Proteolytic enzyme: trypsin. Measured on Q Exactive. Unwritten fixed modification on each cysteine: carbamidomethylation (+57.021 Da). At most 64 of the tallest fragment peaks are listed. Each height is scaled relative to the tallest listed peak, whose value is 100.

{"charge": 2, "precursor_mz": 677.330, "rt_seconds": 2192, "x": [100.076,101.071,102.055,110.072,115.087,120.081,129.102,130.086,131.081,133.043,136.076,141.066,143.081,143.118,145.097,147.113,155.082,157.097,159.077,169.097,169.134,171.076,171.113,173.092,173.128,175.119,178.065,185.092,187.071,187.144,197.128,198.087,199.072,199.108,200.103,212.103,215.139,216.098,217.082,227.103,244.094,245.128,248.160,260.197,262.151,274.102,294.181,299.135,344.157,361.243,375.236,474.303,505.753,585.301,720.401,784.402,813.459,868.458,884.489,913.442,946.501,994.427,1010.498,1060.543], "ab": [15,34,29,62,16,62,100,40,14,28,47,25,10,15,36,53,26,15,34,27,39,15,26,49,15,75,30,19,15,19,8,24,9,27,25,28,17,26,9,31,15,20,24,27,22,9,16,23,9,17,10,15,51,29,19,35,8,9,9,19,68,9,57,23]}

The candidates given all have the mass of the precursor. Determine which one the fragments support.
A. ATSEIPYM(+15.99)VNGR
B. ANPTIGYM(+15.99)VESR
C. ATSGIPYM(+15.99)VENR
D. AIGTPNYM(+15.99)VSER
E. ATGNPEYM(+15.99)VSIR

(E)

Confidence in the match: confident
Fragment assignments:
175.119: y1
375.236: y3
474.303: y4
784.402: y6
913.442: y7
1010.498: y8
505.753: y8^2
173.092: b2
344.157: b4
720.401: y6-64
946.501: y8-64
1060.543: y9-64
155.082: b2-18
212.103: b3-18
145.097: a2
102.055: immonium E
136.076: immonium Y